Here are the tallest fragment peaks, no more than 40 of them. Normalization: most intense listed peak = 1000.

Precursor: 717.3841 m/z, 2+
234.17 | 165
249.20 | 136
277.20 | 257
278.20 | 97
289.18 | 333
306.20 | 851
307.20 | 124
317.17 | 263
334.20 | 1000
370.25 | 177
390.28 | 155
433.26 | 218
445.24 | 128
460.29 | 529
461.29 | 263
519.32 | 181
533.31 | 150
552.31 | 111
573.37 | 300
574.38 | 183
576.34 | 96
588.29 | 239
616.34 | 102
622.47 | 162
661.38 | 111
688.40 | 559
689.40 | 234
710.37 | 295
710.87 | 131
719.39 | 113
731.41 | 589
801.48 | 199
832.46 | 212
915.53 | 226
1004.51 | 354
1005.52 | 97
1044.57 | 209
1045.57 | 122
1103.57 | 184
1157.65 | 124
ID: LYLENLDIPSTR (very strong)
Error: -1.8 ppm
Intensity explained: 33%
Bonds covered: 7 of 11
Species: Saccharomyces cerevisiae
Neutral mass: 1432.754 Da
Order not shown by the fragments: L1-Y2, P9-R12
Fragment matches:
249.20: a2+
277.20: b2+
390.28: b3+
460.29: y4+
519.32: b4+
573.37: y5+
616.34: b5-NH3+
688.40: y6+
689.40: y6+ 13C
801.48: y7+
915.53: y8+
1044.57: y9+
1045.57: y9+ 13C
1157.65: y10+

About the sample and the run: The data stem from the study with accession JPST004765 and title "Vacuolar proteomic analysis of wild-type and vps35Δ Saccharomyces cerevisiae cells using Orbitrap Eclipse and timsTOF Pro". Origin (species): Saccharomyces cerevisiae. The sample: strain: BY4741; material: isolated vacuoles; genotype: vps35 deletion; time: stationary phase. Digested with trypsin. Fragment tolerance: 0.5 m/z.